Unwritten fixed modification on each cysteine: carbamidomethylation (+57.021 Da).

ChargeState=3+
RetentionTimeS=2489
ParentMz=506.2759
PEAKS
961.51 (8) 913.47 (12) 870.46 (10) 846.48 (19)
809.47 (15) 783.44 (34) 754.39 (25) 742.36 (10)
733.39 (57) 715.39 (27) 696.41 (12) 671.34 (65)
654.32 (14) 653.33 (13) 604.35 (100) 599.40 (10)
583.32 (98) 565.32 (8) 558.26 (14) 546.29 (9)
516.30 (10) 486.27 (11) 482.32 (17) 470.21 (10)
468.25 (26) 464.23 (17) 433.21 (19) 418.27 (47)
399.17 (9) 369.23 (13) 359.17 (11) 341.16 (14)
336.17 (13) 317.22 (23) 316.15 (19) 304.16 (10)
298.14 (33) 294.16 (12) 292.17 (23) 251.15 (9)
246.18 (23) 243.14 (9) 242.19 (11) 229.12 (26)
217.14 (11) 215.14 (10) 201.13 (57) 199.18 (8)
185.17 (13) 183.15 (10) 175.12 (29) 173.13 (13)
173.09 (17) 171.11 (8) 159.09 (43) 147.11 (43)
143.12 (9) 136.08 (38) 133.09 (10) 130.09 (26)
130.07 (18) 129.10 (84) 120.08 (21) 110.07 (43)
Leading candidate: LKENADLEWTAVK, probability 99%
Formula: C68H109N17O22; Monoisotopic mass: 1515.7933 Da; Precursor mass error: +8.3 ppm; Share of listed intensity explained: 56%; Cleavages seen: 9 of 12; Source protein: Interleukin-1 receptor-associated kinase 1 (IRAK1, P51617); Position in protein: 241-253; Species: Homo sapiens; Precursor neutral mass: 1515.806 Da
Peak labels: [(129.10, "y1-H2O"), (130.09, "y1-NH3"), (143.12, "int AV-CO"), (147.11, "y1"), (159.09, "immonium W"), (171.11, "int AV"), (173.09, "int TA"), (201.13, "y4-NH3^2+"), (215.14, "int LE-CO"), (229.12, "int DL"), (242.19, "b2"), (243.14, "int LE"), (246.18, "y2"), (294.16, "y5-NH3^2+"), (317.22, "y3"), (336.17, "b6^2+"), (341.16, "int WTA-H2O"), (359.17, "int WTA"), (418.27, "y4"), (468.25, "b4-NH3"), (604.35, "y5"), (653.33, "b6-H2O"), (654.32, "b6-NH3"), (671.34, "b6"), (715.39, "y6-H2O"), (733.39, "y6"), (846.48, "y7"), (913.47, "b8"), (961.51, "y8")]

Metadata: The biological source of the sample is Homo sapiens. Proteins were cut into peptides with trypsin. Fragmentation method: HCD.